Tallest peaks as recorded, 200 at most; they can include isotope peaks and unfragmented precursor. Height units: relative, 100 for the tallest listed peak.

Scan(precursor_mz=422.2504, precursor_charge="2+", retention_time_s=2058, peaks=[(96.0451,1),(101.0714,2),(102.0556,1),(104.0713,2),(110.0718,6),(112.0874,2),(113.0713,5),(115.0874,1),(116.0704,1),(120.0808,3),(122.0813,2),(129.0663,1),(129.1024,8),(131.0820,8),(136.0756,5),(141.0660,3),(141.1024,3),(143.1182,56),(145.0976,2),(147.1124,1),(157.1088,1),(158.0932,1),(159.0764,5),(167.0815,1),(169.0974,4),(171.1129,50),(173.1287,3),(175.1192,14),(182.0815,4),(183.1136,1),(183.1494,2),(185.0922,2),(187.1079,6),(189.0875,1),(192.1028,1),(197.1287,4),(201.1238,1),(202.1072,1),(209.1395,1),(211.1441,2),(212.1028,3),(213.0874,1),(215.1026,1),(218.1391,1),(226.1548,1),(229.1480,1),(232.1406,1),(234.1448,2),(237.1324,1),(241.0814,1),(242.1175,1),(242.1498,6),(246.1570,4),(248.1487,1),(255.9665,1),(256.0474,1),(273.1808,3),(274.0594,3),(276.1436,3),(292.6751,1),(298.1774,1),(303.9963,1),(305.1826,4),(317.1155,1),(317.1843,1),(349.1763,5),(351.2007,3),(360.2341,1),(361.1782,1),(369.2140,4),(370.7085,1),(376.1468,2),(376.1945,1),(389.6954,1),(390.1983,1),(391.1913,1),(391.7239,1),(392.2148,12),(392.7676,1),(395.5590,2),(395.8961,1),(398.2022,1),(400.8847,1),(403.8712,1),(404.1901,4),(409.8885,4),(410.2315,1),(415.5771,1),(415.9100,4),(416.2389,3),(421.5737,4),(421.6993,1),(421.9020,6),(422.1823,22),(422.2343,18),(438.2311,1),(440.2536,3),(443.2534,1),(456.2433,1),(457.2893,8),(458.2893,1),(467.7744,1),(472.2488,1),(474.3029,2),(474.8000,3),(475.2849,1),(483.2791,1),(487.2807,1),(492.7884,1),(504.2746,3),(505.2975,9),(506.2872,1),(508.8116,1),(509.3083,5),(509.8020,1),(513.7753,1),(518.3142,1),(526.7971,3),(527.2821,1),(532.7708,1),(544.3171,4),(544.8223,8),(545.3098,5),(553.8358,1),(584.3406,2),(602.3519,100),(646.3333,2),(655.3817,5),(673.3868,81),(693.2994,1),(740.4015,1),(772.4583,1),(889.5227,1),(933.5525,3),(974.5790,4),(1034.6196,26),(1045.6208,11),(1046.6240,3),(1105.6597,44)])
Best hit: AVAPLSASK - 0.99
PTMs: none
Precursor mass error: +0.1 ppm
Backbone bonds with an ion: 8 of 8
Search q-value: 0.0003
Precursor neutral mass: 842.486 Da
Interpreted peaks:
| m/z | ion |
|---|---|
| 129.1024 | y_1-H2O |
| 131.0820 | internal-SA-CO |
| 141.0660 | internal-SA-H2O |
| 141.1024 | internal-AP-CO |
| 143.1182 | a_2 |
| 147.1124 | y_1 |
| 159.0764 | internal-SA |
| 169.0974 | internal-AP |
| 171.1129 | b_2 |
| 173.1287 | internal-LS-CO |
| 183.1136 | internal-LS-H2O |
| 183.1494 | internal-PL-CO |
| 201.1238 | internal-LS |
| 211.1441 | internal-PL |
| 234.1448 | y_2 |
| 242.1498 | b_3 |
| 292.6751 | y_6-H2O^2 |
| 298.1774 | internal-PLS |
| 305.1826 | y_3 |
| 369.2140 | internal-APLS |
| 392.2148 | y_4 |
| 456.2433 | internal-PLSAS |
| 505.2975 | y_5 |
| 584.3406 | y_6-H2O |
| 602.3519 | y_6 |
| 655.3817 | y_7-H2O |
| 673.3868 | y_7 |
| 772.4583 | y_8 |
Another precursor seems to contribute: DVSPKHVLSER (3+, m/z 422.90): y_1 175.1192, b_2 215.1026, y_3 391.1913, y_4 504.2746, b_5 527.2821, y_6 740.4015

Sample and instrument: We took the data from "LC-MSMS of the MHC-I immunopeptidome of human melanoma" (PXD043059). Taxon: Homo sapiens. The peptides were measured without protease digestion. For these measurements the instrument was orbitrap.